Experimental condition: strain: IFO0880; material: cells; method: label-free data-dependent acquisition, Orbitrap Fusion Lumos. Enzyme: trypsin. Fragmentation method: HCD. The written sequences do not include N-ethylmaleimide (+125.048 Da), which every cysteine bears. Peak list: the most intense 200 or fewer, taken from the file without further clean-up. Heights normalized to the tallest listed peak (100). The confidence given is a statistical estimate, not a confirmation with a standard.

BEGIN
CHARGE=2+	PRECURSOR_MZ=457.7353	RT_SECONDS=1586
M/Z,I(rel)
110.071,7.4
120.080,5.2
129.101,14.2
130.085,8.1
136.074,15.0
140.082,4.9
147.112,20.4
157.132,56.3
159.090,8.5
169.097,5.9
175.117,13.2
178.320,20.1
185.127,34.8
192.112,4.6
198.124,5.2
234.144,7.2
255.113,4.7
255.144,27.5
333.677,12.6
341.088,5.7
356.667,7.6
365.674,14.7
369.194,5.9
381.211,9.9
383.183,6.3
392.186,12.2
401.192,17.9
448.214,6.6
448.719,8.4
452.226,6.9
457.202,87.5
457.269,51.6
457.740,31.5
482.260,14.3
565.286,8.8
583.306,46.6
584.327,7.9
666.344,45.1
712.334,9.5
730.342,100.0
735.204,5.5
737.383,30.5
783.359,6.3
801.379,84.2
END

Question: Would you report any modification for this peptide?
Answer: Yes, list oxidation on M3.

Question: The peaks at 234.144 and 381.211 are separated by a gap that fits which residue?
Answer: They sit 147.067 apart, and that matches phenylalanine (F) (residue mass 147.068).

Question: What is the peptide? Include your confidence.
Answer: LAM[+15.9949]TTFSK (99%)

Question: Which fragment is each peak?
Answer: 730.342 y6; 801.379 y7; 157.132 a2; 583.306 y5; 666.344 y6-CH4SO; 185.127 b2; 737.383 y7-CH4SO; 147.112 y1; 401.192 y7 2+; 365.674 y6 2+; 482.260 y4; 129.101 y1-H2O; 333.677 y6-CH4SO 2+; 392.186 y7-H2O 2+; 381.211 y3; 712.334 y6-H2O; 130.085 y1-NH3; 356.667 y6-H2O 2+; 234.144 y2; 369.194 y7-CH4SO 2+; 120.080 imm. F

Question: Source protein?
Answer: Coatomer subunit alpha (RHTO0S_13e04566g, A0A061BGH0, Rhodotorula toruloides), residues 1128 to 1135; the same sequence is also encoded elsewhere (other genes: 2).

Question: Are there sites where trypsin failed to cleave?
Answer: No missed cleavages.

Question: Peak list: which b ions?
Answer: b2.